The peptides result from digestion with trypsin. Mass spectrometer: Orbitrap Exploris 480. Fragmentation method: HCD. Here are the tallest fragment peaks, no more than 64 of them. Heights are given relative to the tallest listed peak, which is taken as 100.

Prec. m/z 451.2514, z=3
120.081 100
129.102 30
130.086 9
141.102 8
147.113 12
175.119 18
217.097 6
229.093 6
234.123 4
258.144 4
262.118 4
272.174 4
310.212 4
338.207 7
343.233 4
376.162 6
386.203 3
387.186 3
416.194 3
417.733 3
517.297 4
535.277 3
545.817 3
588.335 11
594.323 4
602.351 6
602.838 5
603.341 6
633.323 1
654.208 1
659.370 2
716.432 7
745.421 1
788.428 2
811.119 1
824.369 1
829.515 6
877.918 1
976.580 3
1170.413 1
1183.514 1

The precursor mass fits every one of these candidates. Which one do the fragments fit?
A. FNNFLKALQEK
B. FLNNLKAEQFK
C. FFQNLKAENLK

Best fit: A
b and y ions matched: 10 for A, 2 for B and 2 for C.

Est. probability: 99%
Peaks accounted for: 120.081 F immonium | 129.102 y1-H2O | 147.113 y1 | 588.335 y5 | 130.086 y1-NH3 | 716.432 y6 | 229.093 int NN | 603.341 y10^2+ isotope | 376.162 b3 | 829.515 y7 | 602.838 y10^2+ | 234.123 a2 | 258.144 y2-H2O | 262.118 b2 | 517.297 y4 | 545.817 y9^2+ | 387.186 y3-NH3 | 386.203 y3-H2O | 976.580 y8